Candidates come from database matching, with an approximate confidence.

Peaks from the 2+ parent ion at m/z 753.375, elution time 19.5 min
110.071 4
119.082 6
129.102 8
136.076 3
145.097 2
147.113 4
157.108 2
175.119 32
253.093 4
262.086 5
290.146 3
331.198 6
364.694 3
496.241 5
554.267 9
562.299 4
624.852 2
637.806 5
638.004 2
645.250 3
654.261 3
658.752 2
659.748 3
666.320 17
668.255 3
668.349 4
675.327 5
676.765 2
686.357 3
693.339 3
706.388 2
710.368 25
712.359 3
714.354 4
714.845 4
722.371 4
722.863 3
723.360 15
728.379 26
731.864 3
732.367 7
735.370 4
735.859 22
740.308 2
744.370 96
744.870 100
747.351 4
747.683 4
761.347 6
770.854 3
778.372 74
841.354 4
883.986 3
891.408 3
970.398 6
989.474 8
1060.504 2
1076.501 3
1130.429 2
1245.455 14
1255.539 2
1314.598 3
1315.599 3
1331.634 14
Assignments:
ion	m/z
y1 +R	175.119
y2 +D	290.146
y6	728.379
y6(2+)	364.694
y11(2+)	675.327
b4	562.299
b6 +TD	778.372
b9 +PAN	1060.504
b11 +RD	1331.634
b11(2+)	666.320
y1-18	157.108
y6-18	710.368
b6-17	761.347
b11-17	1314.598
parent-18(2+)	744.370
parent-17(2+)	744.870
int(PANRD)	554.267
imm Y	136.076
b11-17 M+1	1315.599
Candidate: RYIETDPANRDR
P(correct): 0.99
Modified residues: none
Formula: C62H100N22O22
Intensity explained: 67%
Precursor neutral mass: 1504.735 Da

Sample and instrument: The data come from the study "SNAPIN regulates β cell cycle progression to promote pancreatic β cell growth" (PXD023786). Origin (species): Mus musculus. The sample: strain: Min6; material: pancreatic beta cell line cells; treatment: anti-Flag pull-down; extract: Flag immunoprecipitation eluate. Digestion of the proteins employed trypsin. Note that the data were acquired on Orbitrap Fusion Lumos with HCD fragmentation.